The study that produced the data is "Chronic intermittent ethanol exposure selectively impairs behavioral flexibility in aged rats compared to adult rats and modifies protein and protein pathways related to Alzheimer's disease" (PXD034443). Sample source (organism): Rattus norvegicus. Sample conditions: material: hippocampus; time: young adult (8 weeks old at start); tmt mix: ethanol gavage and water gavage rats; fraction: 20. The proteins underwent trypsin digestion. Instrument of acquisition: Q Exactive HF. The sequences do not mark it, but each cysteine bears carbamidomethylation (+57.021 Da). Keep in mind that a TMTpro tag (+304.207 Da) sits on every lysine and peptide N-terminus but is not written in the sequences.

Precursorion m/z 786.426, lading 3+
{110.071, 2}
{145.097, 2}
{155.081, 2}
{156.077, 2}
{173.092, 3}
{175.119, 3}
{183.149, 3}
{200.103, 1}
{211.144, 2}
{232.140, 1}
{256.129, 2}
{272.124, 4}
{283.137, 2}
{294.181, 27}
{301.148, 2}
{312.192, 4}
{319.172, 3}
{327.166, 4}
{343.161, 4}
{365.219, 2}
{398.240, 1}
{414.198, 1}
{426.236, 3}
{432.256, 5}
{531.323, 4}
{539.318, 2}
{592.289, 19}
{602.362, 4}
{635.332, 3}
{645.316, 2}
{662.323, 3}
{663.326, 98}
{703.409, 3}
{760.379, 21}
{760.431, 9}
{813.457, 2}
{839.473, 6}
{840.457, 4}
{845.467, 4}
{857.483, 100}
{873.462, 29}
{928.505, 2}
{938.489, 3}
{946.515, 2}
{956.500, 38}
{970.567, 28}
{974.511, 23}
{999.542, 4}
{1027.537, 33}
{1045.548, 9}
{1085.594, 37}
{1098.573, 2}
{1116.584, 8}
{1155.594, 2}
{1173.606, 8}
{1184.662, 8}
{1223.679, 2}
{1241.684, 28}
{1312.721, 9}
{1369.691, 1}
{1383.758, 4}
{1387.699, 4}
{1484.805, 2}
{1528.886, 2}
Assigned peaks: y1 +R at 175.119; y2 +G at 232.140; y3 +S at 319.172; y4 +L at 432.256; y5 +V at 531.323; y6 +A at 602.362; y7 +T at 703.409; y8 +G at 760.431; y9 +P at 857.483; y10 +L at 970.567; y11 +D at 1085.594; y12 +V at 1184.662; y13 +G at 1241.684; y14 +A at 1312.721; y15 +A at 1383.758; y16 +T at 1484.805; b3 +DGD at 592.289; b4 +A at 663.326; b5 +P at 760.379; b6 +L at 873.462; b7 +T at 974.511; b8 +A at 1045.548; b9 +A at 1116.584; b10 +G at 1173.606; b12 +VD at 1387.699; y9-H2O at 839.473; y9-NH3 at 840.457; y13-H2O at 1223.679; b4-H2O at 645.316; b7-H2O at 956.500; b8-H2O at 1027.537; b9-H2O at 1098.573; b10-H2O at 1155.594; b12-H2O at 1369.691; a4 at 635.332; a6 at 845.467; a7 at 946.515; int TA-CO at 145.097; int PG at 155.081; int TA at 173.092; int PL-CO at 183.149; int AAG at 200.103; int PL at 211.144; int PGT at 256.129; int GVD at 272.124; int PLT-H2O at 294.181; int TAAG at 301.148; int PLT at 312.192; int PGTA at 327.166; int AGVD at 343.161; int PGTAV at 426.236; int PGTAVL at 539.318
Assignment: DGDAPLTAAGVDLPGTAVLSGR, confident, 99%
Molecular formula: C95[13C]7H170N26[15N]2O35
Theoretical neutral mass: 2356.2559 Da
Intensity explained: 96%
Backbone bonds with an ion: 19 of 21
Protein: Solute carrier family 12 member 2 (Slc12a2, E9PTX9)
Organism: Rattus norvegicus
Order not fixed by the main ion series: D1-D3